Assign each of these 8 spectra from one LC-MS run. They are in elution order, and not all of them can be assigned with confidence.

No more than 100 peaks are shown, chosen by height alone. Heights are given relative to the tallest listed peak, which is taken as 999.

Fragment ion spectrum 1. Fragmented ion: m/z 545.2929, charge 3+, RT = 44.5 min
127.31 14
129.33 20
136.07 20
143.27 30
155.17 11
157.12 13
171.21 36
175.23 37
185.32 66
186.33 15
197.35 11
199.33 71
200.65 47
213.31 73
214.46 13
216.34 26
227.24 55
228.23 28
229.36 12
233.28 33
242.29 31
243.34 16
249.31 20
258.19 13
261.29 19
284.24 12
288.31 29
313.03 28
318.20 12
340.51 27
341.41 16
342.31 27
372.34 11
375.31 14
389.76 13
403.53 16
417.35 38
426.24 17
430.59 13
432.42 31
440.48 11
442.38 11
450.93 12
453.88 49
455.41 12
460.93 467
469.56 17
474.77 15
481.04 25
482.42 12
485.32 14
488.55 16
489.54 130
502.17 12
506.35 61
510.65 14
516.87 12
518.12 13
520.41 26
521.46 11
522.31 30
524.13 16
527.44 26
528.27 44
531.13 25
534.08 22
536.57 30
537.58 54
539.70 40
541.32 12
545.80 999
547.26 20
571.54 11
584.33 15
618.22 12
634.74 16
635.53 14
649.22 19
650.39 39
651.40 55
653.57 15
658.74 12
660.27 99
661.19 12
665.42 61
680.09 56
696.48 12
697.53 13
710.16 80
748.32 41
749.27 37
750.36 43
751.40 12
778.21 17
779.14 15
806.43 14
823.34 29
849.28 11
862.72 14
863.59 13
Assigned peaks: 185.32 y3++ +PPR, 426.24 y4 +G, 528.27 y11++, 155.17 b2 +GP, 522.31 b6, 806.43 b10, 460.93 b12++ +GG
Leading candidate: GPGGPRGGLGGGMRGPPR selected as M+1 (confidence 0.95)
Observed mass: 1632.857 Da (M+1 peak)

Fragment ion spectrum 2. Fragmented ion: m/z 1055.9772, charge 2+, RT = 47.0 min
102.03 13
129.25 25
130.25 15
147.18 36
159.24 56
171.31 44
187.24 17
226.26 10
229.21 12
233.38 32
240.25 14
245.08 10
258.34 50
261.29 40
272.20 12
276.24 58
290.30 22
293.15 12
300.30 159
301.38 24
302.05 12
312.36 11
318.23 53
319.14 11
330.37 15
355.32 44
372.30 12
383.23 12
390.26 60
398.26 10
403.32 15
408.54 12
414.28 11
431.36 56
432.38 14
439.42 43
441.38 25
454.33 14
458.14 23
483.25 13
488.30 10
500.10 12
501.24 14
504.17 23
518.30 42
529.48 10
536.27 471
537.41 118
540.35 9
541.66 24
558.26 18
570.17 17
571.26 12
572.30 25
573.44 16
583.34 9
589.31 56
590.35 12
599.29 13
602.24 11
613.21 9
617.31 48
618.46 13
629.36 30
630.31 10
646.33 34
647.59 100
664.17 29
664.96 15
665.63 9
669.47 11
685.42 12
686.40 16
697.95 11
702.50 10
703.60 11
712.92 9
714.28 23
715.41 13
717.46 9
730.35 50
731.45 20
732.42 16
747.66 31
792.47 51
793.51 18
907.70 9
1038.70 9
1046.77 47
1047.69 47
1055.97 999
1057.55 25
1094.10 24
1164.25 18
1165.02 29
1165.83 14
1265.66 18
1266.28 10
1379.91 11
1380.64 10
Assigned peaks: 147.18 y1 +K, 276.24 y2 +E, 439.42 y3 +Y, 536.27 y4 +P, 792.47 y6 +KQ, 907.70 y7 +D, 1265.66 y11, 171.31 b2 +LG, 300.30 b3 +E, 431.36 b4 +M, 617.31 b5 +W, 129.25 y1-H2O, 258.34 y2-H2O, 518.30 y4-H2O, 646.33 y5-H2O, 599.29 b5-H2O, 714.28 b6-H2O, 272.20 a3, 403.32 a4, 589.31 a5, 1046.77 prec-H2O++, 159.24 Imm-W, 432.38 b4 iso1, 537.41 y4 iso1, 618.46 b5 iso1, 793.51 y6 iso1
Leading candidate: LGEMWN(+0.98)NTAADDKQPYEK (confidence 0.35); else LGEMWNNTAADDKQPYEK selected as M+1 (confidence 0.25); else LGEMWNN(+0.98)TAADDKQPYEK (confidence 0.20); else anything else (confidence 0.20)
Observed mass: 2109.940 Da

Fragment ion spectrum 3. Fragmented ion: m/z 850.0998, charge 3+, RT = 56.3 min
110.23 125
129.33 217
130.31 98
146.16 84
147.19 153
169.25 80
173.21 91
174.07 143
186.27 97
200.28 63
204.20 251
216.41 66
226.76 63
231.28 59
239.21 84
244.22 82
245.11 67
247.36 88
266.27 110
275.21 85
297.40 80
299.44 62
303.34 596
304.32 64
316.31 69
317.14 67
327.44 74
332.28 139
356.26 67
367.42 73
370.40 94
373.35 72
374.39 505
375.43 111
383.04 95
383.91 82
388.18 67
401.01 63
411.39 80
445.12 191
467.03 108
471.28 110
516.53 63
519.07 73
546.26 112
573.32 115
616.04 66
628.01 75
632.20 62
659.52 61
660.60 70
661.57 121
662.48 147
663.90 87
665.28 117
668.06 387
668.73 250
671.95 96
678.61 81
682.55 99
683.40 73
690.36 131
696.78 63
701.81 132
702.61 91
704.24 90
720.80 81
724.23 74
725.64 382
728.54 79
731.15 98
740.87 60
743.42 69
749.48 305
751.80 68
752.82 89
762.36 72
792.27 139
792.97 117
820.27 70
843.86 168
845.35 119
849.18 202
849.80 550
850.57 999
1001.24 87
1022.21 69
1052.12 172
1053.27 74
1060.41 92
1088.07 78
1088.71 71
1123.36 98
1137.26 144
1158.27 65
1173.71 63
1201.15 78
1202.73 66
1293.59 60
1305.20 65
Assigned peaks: 147.19 y1 +K, 204.20 y2 +G, 275.21 y3 +A, 332.28 y4 +G, 516.53 y6 +PS, 573.32 y7 +G, 661.57 y14++, 725.64 y16++ +AG, 668.06 y21+++, 1052.12 y22++ +T, 1123.36 y24++ +AA, 749.48 y24+++, 740.87 b14++, 110.23 Imm-H
Leading candidate: (+43.01)-MEAATHQVGMAGPRPVVLSGPSGAGK (confidence 0.80); else anything else (confidence 0.20)
Observed mass: 2547.278 Da

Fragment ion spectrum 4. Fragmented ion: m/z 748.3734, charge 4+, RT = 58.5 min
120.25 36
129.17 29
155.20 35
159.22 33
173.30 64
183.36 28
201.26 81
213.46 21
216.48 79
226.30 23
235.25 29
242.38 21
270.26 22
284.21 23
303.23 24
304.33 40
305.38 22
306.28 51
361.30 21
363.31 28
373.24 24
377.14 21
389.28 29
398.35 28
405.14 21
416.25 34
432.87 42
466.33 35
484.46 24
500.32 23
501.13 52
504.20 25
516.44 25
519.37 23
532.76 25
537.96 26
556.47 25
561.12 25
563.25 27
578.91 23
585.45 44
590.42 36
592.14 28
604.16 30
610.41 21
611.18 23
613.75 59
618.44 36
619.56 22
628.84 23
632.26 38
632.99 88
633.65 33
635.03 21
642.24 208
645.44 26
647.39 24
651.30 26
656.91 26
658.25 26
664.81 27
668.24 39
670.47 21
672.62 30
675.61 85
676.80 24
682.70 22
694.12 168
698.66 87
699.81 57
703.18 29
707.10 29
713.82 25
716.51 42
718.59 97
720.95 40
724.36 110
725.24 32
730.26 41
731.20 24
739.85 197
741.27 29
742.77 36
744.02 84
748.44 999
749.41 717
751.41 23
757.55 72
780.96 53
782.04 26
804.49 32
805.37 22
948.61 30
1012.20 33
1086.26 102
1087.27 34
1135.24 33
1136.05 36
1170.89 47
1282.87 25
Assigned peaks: 304.33 y2 +ER, 718.59 y6, 1282.87 y12, 642.24 y12++, 1012.20 y20++, 724.36 y21+++ +F, 1135.24 y22++ +V, 757.55 y22+++, 1170.89 y23++ +A, 201.26 b2 +LS, 694.12 b14++, 270.26 b3-H2O, 398.35 b4-H2O, 173.30 a2, 744.02 prec-H2O++++, 120.25 Imm-F
Leading candidate: LSSQYAAVFGAPGHALHPGEPALGEVEER selected as M+1 (confidence 0.35); else anything else (confidence 0.65)
Observed mass: 2989.464 Da (M+1 peak)

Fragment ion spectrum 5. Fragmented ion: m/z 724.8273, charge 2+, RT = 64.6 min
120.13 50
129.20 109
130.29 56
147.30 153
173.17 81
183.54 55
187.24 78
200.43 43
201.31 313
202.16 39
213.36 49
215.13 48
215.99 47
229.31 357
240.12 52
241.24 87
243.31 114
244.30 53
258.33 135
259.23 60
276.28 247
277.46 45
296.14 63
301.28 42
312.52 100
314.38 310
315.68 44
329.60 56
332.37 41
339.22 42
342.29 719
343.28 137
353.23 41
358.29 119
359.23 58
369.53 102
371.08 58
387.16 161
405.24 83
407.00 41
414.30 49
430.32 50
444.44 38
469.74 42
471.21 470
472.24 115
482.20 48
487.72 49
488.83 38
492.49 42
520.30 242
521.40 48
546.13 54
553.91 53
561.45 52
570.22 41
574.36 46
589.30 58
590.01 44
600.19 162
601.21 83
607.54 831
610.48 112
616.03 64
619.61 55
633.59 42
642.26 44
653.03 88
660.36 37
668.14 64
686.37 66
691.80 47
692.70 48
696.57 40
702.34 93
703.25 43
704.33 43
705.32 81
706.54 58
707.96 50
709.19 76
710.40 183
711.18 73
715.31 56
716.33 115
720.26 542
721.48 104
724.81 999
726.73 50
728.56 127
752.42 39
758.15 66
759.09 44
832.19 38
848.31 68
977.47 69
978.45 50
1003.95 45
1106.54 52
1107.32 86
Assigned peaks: 147.30 y1 +K, 276.28 y2 +E, 405.24 y3 +E, 520.30 y4 +D, 607.54 y5 +S, 720.26 y6 +L, 848.31 y7 +Q, 977.47 y8 +E, 1106.54 y9 +E, 610.48 y10++ +L, 129.20 y1-H2O, 258.33 y2-H2O, 589.30 y5-H2O, 702.34 y6-H2O, 444.44 a4, 521.40 y4 iso1, 703.25 y6-H2O iso1, 978.45 y8 iso1
Leading candidate: (+43.01)-ADLEEQLSDEEK (confidence 0.85); else anything else (confidence 0.15)
Observed mass: 1447.640 Da

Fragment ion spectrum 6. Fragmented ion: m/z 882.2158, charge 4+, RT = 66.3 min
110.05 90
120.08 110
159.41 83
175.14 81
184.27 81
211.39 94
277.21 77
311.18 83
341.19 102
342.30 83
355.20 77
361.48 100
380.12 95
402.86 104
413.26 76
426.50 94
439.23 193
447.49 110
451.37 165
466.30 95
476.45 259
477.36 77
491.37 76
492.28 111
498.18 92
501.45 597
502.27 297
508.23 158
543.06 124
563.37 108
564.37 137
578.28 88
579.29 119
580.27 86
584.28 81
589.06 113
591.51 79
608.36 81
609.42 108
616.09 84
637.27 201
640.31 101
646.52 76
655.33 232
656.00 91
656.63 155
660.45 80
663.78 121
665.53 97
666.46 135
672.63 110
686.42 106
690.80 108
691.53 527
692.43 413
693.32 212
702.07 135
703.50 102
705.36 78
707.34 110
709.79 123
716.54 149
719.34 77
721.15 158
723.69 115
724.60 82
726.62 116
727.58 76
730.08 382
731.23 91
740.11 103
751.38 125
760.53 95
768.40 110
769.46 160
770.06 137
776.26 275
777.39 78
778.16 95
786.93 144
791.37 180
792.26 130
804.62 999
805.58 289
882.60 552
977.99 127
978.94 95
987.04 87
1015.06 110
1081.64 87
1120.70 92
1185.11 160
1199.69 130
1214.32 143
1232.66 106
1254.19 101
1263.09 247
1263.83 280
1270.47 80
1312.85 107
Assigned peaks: 175.14 y1 +R, 476.45 y4 +STL, 591.51 y5 +D, 692.43 y6 +T, 501.45 y9++ +PIV, 1199.69 y22++, 355.20 b3 +LIQ, 563.37 b5 +HA, 691.53 b6 +Q, 804.62 b7 +I, 402.86 b7++, 451.37 b8++ +P, 665.53 b12++, 730.08 b13++ +E, 1312.85 y24++ or b12-NH3, 110.05 Imm-H, 477.36 y4 iso1, 693.32 y6 iso1, 805.58 b7 iso1
Leading candidate: LIQHAQIPPEDSEIITNM(+15.99)AHLGVPIVTDSTLR selected as M+1 (confidence 0.60); else LIQHAQIPPEDSEIITN(+0.98)M(+15.99)AHLGVPIVTDSTLR (confidence 0.25); else anything else (confidence 0.15)
Observed mass: 3524.834 Da (M+1 peak)

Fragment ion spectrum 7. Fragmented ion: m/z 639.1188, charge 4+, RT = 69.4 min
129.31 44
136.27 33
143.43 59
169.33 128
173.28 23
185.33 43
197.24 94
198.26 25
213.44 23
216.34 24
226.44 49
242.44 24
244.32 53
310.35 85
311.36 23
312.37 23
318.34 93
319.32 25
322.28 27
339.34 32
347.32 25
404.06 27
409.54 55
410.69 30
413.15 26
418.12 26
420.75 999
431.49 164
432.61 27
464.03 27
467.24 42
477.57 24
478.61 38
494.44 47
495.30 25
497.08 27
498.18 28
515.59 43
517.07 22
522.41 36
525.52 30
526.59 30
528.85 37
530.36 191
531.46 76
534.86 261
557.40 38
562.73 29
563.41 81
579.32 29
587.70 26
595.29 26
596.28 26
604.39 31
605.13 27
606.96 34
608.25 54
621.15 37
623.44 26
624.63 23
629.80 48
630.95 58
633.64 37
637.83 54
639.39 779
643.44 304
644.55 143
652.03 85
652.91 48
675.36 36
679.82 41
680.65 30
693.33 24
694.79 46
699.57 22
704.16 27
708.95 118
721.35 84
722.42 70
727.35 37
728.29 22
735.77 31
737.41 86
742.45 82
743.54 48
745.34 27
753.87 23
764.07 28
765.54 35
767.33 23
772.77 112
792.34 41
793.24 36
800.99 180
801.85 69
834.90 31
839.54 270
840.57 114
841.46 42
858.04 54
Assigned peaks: 318.34 y3 +GNK, 530.36 y5 +VL, 643.44 y6 +L, 742.45 y7 +V, 839.54 y8 +P, 420.75 y8++, 608.25 b5, 721.35 b6 +L, 652.03 b11++, 772.77 b13++ +LQ, 800.99 b14++ +G, 531.46 y5 iso1, 644.55 y6 iso1, 743.54 y7 iso1, 840.57 y8 iso1
Leading candidate: NELHNLLDKPQLQGIPVLVLGNK selected as M+1 (confidence 0.55); else NELHNLLDKPQ(+0.98)LQGIPVLVLGNK (confidence 0.20); else NELHNLLDKPQLQ(+0.98)GIPVLVLGNK (confidence 0.10); else anything else (confidence 0.15)
Observed mass: 2552.446 Da (M+1 peak)

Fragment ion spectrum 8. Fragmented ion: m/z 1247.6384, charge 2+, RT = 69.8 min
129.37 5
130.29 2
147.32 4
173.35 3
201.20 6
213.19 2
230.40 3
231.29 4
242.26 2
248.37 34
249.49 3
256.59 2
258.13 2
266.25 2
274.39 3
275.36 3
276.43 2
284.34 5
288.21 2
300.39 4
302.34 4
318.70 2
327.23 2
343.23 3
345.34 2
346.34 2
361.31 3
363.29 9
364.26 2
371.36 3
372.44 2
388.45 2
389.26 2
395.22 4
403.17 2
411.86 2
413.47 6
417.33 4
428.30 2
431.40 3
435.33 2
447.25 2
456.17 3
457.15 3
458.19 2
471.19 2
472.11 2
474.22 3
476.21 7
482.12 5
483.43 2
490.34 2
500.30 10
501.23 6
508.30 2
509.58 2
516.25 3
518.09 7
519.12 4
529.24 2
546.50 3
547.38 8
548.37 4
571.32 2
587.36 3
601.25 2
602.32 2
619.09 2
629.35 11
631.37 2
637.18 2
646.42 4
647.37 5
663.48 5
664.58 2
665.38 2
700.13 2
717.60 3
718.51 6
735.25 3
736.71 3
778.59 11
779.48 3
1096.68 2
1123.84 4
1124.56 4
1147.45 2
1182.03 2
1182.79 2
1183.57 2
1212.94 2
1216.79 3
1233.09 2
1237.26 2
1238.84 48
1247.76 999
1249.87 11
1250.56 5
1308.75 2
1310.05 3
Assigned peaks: 147.32 y1 +K, 248.37 y2 +T, 363.29 y3 +D, 476.21 y4 +L, 547.38 y5 +A, 646.42 y6 +V, 717.60 y7 +A, 778.59 y14++, 201.20 b2 +EA, 302.34 b3 +T, 431.40 b4 +E, 518.09 b5 +S, 129.37 y1-H2O, 231.29 y2-NH3, 345.34 y3-H2O, 629.35 y6-NH3, 284.34 b3-H2O, 413.47 b4-H2O, 500.30 b5-H2O, 647.37 b6-H2O, 718.51 b7-H2O, 403.17 a4, 490.34 a5, 364.26 y3 iso1, 548.37 y5 iso1
Leading candidate: EATESFASDPILYRPVAVALDTK selected as M+1 (confidence 0.50); else EATESFASDPILYR(+0.98)PVAVALDTK (confidence 0.30); else anything else (confidence 0.20)
Observed mass: 2493.262 Da (M+1 peak)

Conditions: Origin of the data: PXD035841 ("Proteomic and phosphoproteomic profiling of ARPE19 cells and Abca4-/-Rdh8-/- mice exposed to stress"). The study's record names Homo sapiens and Mus musculus. Sample conditions: genotype: Abca4-/-Rdh8-/- double knockout; material: retina. The sample was digested using trypsin. Mass spectrometer: Orbitrap Fusion Lumos. Fragmentation method: HCD. Expect fragment mass errors of up to 0.5 m/z.